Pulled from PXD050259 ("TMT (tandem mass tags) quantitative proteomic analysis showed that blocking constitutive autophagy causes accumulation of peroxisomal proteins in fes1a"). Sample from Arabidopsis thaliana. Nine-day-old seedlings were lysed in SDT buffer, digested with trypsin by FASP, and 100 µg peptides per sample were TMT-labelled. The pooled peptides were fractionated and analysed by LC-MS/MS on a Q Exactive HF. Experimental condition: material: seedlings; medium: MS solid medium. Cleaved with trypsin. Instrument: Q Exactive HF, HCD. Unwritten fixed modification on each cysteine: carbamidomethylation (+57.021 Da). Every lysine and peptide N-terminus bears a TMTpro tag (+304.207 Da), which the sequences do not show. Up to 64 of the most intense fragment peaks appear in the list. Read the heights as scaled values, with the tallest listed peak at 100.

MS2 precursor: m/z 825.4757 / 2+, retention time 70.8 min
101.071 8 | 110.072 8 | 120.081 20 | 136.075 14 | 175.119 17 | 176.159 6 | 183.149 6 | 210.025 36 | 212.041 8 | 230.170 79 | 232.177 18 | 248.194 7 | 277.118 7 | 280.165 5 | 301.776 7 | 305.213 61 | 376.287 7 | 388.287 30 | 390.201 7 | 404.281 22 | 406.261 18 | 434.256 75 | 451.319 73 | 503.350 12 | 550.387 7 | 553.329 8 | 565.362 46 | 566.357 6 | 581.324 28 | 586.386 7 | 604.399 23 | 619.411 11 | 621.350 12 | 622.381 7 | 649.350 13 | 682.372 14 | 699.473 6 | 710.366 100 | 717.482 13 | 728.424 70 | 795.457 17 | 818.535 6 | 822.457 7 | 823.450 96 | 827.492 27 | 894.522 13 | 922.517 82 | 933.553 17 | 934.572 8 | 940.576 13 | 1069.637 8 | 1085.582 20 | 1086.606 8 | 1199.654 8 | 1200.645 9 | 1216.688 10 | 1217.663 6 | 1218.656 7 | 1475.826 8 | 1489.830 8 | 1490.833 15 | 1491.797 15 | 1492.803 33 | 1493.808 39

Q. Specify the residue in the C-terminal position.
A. Lysine, i.e. K.

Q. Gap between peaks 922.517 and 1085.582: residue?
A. They sit 163.065 apart, and that matches tyrosine (Y) (residue mass 163.063).

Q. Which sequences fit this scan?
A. EFELVYNK
Confidence: confident

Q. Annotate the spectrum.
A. [(451.32, "y1"), (565.36, "y2"), (728.42, "y3"), (827.49, "y4"), (940.58, "y5"), (1216.69, "y7"), (434.26, "b1"), (581.32, "b2"), (710.37, "b3"), (823.45, "b4"), (922.52, "b5"), (1085.58, "b6"), (1199.65, "y7-17"), (406.26, "a1"), (553.33, "a2"), (682.37, "a3"), (795.46, "a4"), (894.52, "a5"), (277.12, "int FE"), (390.20, "int FEL"), (120.08, "imm(F)"), (136.08, "imm(Y)"), (305.21, "whole tag")]

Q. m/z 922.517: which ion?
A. Ion b5 is the peak at m/z 922.517: the first 5 residues (EFELV), charge 1+.